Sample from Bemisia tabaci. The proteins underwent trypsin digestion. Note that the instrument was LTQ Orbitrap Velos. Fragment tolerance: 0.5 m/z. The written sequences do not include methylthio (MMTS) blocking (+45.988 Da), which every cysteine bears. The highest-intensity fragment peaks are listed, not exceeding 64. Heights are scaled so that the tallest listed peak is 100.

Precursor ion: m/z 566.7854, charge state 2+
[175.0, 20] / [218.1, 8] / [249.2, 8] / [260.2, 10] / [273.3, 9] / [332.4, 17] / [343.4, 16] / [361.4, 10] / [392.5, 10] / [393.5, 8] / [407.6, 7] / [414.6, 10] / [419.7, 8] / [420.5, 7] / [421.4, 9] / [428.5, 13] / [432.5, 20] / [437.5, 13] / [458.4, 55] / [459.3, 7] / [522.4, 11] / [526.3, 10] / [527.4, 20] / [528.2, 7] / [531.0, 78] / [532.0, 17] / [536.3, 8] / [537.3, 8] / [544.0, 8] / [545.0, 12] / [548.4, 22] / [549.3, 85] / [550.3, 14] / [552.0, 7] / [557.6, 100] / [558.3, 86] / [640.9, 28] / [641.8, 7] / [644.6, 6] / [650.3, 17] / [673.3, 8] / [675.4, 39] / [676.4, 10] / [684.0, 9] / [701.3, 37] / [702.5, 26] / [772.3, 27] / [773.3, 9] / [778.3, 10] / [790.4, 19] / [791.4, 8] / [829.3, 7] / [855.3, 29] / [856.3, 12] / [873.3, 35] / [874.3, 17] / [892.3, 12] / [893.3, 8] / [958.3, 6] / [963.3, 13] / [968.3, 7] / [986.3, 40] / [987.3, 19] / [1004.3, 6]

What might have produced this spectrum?
RADDNEATLK
Confidence in the match: 0.99

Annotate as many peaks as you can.
557.6 p-H2O 2+, 458.4 b(4), 986.3 b(9), 675.4 y(6), 701.3 b(6), 873.3 b(8), 855.3 b(8)-H2O, 772.3 b(7), 790.4 y(7), 987.3 b(9) iso1, 874.3 b(8) iso1, 856.3 b(8)-H2O iso1, 676.4 y(6) iso1, 260.2 y(2), 361.4 y(3), 773.3 b(7) iso1, 673.3 a(6), 791.4 y(7) iso1, 968.3 b(9)-H2O, 459.3 b(4) iso1

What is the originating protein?
Adenylate kinase (Ak2, A0A9P0AIY4), residues 177 to 186.

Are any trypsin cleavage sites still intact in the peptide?
1, on the C-terminal side of R1.